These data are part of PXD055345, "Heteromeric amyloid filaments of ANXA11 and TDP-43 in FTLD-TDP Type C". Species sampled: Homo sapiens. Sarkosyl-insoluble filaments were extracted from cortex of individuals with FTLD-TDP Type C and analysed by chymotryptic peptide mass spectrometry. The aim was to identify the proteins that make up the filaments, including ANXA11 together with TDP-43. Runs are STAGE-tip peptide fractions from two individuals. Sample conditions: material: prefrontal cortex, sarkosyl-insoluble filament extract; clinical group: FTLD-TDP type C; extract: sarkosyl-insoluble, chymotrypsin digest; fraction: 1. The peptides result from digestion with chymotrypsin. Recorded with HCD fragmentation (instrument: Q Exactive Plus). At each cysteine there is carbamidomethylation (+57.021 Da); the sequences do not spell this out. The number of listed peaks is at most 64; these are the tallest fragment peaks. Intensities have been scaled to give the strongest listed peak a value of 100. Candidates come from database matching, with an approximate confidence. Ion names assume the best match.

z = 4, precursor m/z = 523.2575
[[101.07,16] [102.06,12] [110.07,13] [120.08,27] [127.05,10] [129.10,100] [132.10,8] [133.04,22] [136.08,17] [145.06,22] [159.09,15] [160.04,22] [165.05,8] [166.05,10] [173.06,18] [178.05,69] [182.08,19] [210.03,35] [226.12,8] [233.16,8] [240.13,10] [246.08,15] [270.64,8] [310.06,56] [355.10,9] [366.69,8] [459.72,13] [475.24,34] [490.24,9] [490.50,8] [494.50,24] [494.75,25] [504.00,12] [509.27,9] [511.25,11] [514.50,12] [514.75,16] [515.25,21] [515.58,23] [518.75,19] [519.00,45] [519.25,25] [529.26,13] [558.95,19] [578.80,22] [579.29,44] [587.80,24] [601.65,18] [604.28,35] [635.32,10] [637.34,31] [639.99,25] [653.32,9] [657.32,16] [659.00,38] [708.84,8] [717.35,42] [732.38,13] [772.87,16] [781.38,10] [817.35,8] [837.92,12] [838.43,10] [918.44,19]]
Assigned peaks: y4 at 475.24 | y5 at 604.28 | y6 at 732.38 | y6²⁺ at 366.69 | y8 at 918.44 | y8²⁺ at 459.72 | y10²⁺ at 587.80 | y11²⁺ at 637.34 | y12²⁺ at 717.35 | y13²⁺ at 781.38 | y14²⁺ at 837.92 | y14³⁺ at 558.95 | y15³⁺ at 601.65 | y16³⁺ at 639.99 | y17³⁺ at 659.00 | y17⁴⁺ at 494.50 | b2 at 173.06 | b5 at 529.26 | b6 at 657.32 | b7 at 817.35 | y10-H2O²⁺ at 578.80 | y10-NH3²⁺ at 579.29 | y12-NH3²⁺ at 708.84 | y13-NH3²⁺ at 772.87 | b5-H2O at 511.25 | a2 at 145.06 | precursor-H2O⁴⁺ at 518.75 | precursor-NH3⁴⁺ at 519.00 | immonium Q at 101.07 | immonium E at 102.06 | immonium C(cam) at 133.04 | immonium W at 159.09 | y17⁴⁺ isotope at 494.75 | precursor-NH3⁴⁺ isotope at 519.25
Assignment: DGDKLQCVQKGEKEGRGW (confidence 0.99)
Calculated monoisotopic mass: 2089.0011 Da
Precursor mass error: -0.1 ppm
Backbone bonds with an ion: 12 of 17
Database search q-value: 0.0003
Protein: Retinol-binding protein 1 (RBP1, P09455)
Neutral mass: 2089.001 Da
Residues the ladder does not order: Q9-K10, G11-E12, G15-W18